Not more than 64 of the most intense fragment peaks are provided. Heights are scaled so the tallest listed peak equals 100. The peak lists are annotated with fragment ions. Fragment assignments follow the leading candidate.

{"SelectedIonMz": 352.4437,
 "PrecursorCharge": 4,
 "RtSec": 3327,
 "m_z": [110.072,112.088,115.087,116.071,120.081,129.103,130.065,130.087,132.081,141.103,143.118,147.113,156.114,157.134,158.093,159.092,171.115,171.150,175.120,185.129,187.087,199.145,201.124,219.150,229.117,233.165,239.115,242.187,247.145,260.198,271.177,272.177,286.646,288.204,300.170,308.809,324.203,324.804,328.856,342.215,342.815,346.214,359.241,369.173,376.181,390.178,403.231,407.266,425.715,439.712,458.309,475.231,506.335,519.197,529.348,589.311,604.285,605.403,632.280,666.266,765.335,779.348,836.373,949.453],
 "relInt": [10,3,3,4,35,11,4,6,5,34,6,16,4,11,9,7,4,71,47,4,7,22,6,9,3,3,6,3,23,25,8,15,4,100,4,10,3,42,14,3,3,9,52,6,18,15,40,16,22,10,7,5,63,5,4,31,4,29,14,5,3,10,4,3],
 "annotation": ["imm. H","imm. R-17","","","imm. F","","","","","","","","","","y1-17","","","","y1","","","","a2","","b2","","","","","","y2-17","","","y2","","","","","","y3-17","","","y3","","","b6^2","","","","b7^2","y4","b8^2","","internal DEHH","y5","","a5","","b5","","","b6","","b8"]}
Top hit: IDEHHFVAVALR - 0.99
Molecular formula: C64H99N19O17
Calculated mass: 1405.7466 Da
Precursor error: -0.7 ppm
Intensity explained: 36%
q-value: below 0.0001
Protein match: L-aminoadipate-semialdehyde dehydrogenase-phosphopantetheinyl transferase (AASDHPPT, Q9NRN7)
Organism: Homo sapiens
Neutral mass: 1405.746 Da

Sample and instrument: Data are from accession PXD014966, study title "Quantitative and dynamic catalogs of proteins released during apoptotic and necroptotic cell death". Sample from Homo sapiens. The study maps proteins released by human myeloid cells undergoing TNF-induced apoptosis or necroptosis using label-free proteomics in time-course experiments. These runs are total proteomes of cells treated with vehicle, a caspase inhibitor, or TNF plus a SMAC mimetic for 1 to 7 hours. Conditions of this sample: time: 7 h; method: label-free. Protein cleavage by trypsin. How were the ions fragmented? By HCD.